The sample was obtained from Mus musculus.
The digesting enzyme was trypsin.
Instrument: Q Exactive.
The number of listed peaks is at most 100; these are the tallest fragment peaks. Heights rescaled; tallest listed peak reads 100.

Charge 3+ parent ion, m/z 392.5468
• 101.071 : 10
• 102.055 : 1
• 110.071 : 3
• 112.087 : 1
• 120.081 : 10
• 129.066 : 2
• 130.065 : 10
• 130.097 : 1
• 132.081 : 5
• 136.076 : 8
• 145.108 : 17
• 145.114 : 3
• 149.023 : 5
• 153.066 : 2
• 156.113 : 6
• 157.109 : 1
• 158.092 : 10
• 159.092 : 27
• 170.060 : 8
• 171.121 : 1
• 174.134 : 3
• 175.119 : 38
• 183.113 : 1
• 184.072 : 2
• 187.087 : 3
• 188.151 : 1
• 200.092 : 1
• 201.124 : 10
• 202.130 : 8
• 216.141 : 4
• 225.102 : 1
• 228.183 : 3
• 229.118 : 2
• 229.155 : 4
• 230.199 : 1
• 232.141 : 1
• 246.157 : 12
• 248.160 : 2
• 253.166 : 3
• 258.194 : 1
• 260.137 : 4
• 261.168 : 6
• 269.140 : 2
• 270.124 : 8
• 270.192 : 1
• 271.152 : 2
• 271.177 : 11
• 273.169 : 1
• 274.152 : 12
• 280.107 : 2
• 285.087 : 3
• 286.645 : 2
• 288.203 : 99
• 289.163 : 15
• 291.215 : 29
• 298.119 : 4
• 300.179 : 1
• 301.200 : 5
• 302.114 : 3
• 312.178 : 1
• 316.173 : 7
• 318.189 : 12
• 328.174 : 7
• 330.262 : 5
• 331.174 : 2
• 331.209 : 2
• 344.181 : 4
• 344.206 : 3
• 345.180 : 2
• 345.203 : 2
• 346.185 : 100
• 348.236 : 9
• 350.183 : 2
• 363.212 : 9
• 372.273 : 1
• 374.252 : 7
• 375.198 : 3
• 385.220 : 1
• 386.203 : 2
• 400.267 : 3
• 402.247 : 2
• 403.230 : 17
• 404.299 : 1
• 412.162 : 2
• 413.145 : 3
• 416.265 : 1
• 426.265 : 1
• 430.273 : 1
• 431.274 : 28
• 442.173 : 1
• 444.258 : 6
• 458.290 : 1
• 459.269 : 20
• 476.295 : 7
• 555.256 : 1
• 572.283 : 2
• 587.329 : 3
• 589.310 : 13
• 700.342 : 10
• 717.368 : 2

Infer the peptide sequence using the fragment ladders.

The neutral mass is 1174.619 Da for the 3+ precursor at m/z 392.5468.

From the C-terminus, the y series, with water plus one proton (19.018) as its origin:
y1 175.119: +156.101 = R
y2 288.203: +113.084 = L/I
y3 403.230: +115.027 = D
y4 589.310: +186.080 = W
y5 717.368: +128.058 = Q
Step from the last y ion to MH+: 458.26 = a gap that could be Q + W, after taking off the terminal +144.10

b series (read from the N-terminus; start 1.007, a proton):
b1 202.130: +201.123 = G with the terminal +144.10
b2 289.163: +87.033 = S
b3 346.185: +57.022 = G
b4 459.269: +113.084 = L/I
b5 587.329: +128.060 = Q

The assignment is [iTRAQ4plex]-GSGIQWDLR, and calculation gives its mass as 1174.622 Da. The masses do not tell L from I, so that choice is not read from the ladders.

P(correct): 99%
Fragment annotation: 346.185 = b(3); 288.203 = y(2); 175.119 = y(1); 431.274 = a(4); 159.092 = imm W; 459.269 = b(4); 403.230 = y(3); 145.108 = cleaved tag; 289.163 = b(2); 589.310 = y(4); 318.189 = a(3); 271.177 = y(2)-NH3; 101.071 = imm Q; 700.342 = y(5)-NH3; 201.124 = int DL-CO; 158.092 = y(1)-NH3; 202.130 = b(1); 328.174 = b(3)-H2O; 261.168 = a(2); 587.329 = b(5); 174.134 = a(1); 302.114 = int WD; 386.203 = y(3)-NH3; 717.368 = y(5); 286.645 = y(4)-NH3 2+; 350.183 = y(5)-H2O 2+; 229.118 = int DL; 271.152 = b(2)-H2O; 572.283 = y(4)-NH3; 385.220 = y(3)-H2O; 112.087 = imm R-NH3; 270.192 = y(2)-H2O; 157.109 = y(1)-H2O